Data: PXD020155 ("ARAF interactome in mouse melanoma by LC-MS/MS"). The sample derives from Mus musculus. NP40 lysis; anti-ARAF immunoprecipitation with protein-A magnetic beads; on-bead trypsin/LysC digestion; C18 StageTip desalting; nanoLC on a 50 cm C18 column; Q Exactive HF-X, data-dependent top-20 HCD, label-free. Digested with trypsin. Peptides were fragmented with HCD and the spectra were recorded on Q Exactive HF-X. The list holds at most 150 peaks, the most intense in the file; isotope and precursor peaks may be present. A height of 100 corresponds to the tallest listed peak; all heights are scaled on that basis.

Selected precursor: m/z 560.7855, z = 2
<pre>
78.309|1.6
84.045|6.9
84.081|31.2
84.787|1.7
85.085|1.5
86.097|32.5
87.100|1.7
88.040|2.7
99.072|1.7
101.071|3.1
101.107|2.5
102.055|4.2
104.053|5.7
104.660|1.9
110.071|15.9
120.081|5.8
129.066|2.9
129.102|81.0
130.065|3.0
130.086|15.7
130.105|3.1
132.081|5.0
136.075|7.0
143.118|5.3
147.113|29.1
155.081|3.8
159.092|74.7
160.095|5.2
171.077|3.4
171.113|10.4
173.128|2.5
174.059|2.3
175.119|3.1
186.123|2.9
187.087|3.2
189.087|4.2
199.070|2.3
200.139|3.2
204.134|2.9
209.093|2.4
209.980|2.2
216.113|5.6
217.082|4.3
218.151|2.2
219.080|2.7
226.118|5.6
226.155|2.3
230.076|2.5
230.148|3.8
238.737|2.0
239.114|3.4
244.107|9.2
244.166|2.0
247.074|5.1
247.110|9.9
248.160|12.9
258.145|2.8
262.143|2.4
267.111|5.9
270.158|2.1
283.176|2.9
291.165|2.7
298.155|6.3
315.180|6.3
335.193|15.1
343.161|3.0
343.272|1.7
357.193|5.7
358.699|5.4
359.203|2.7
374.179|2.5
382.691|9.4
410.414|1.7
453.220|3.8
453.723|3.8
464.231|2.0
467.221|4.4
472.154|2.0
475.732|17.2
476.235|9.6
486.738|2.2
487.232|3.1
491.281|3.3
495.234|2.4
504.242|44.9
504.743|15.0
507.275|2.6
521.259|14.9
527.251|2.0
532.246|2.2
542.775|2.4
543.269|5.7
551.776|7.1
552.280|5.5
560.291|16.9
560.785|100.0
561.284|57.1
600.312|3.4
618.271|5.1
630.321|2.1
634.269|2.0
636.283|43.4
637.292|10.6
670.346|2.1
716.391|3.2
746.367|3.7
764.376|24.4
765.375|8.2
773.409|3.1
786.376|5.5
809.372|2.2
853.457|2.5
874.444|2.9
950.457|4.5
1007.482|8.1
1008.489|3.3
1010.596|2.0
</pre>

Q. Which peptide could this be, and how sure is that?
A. {"LGWKDGESTK": 0.99}

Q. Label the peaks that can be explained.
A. 84.045: E-H2O immonium; 84.081: K-NH3 immonium; 85.085: K-NH3 immonium isotope; 86.097: L/I immonium; 87.100: L/I immonium isotope; 88.040: D immonium; 101.107: K immonium; 102.055: E immonium; 129.102: y1-H2O+; 130.086: y1-NH3+; 130.105: y1-H2O+ isotope; 143.118: a2+; 147.113: y1+; 159.092: W immonium; 160.095: W immonium isotope; 171.077: internal-ST-H2O; 171.113: b2+; 189.087: internal-ST; 199.070: internal-ES-H2O; 216.113: internal-GW-CO; 217.082: internal-ES; 230.148: y2-H2O+; 244.107: internal-GW; 248.160: y2+; 315.180: internal-WK; 335.193: y3+; 357.193: b3+; 374.179: y7-NH3++; 382.691: y7++; 464.231: y4+; 467.221: y8-NH3++; 475.732: y8++; 476.235: y8++ isotope; 487.232: internal-GWKD; 495.234: y9-H2O++; 504.242: y9++; 504.743: y9++ isotope; 521.259: y5+; 551.776: prec-H2O++; 552.280: prec-H2O++ isotope; 560.785: prec++; 561.284: prec++ isotope; 600.312: b5+; 618.271: y6-H2O+; 636.283: y6+; 637.292: y6+ isotope; 746.367: y7-H2O+; 764.376: y7+; 765.375: y7+ isotope; 786.376: b7+; 950.457: y8+; 1007.482: y9+; 1008.489: y9+ isotope

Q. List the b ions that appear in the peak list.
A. b2, b3, b5 and b7.

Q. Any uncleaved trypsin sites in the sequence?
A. The peptide has 1, after K4.